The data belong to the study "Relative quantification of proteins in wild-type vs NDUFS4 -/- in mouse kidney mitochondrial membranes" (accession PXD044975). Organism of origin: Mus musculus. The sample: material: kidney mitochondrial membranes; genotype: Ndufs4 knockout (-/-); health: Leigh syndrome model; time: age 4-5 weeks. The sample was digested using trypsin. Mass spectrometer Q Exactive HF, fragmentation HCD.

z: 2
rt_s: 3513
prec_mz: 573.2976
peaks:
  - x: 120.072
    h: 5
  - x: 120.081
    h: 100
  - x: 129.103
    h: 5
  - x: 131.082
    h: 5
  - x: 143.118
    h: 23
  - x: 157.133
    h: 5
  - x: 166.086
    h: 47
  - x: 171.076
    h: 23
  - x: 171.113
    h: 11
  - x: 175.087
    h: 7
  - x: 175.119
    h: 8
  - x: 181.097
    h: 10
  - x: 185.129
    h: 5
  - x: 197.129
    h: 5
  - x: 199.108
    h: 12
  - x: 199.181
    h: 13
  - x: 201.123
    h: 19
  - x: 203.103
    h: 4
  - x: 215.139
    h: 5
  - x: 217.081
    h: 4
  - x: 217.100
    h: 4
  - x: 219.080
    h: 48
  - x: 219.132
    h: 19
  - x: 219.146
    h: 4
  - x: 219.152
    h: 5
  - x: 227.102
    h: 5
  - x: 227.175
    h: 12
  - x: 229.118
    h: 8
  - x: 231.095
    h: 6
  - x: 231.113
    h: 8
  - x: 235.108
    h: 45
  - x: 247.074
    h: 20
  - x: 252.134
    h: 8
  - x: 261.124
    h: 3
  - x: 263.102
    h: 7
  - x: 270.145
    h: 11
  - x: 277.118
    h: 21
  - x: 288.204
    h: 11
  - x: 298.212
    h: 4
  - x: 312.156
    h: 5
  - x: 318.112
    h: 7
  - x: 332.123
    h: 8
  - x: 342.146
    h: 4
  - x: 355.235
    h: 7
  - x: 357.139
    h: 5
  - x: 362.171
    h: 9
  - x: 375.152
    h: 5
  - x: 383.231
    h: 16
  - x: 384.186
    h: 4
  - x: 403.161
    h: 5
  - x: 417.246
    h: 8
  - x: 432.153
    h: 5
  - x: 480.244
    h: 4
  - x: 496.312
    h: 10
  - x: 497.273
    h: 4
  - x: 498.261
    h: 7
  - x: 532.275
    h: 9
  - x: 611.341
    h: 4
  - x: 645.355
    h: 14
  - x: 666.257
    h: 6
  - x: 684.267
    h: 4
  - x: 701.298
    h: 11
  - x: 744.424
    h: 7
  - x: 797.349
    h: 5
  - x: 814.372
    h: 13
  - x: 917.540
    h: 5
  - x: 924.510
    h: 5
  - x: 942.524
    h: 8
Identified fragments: 219.132 (y2); 247.074 (b2); 318.112 (b3); 432.153 (b4); 701.298 (b7); 814.372 (b8); 201.123 (y2-H2O); 684.267 (b7-NH3); 797.349 (b8-NH3); 219.080 (a2)
Candidates, best first:
1. DMANPTALLLS, very strong
Mass error: +0.7 ppm
Share of listed intensity explained: 20%
Organism: Mus musculus
Neutral mass: 1144.581 Da
Order not fixed by the main ion series: D1-M2, P5-A7, L10-S11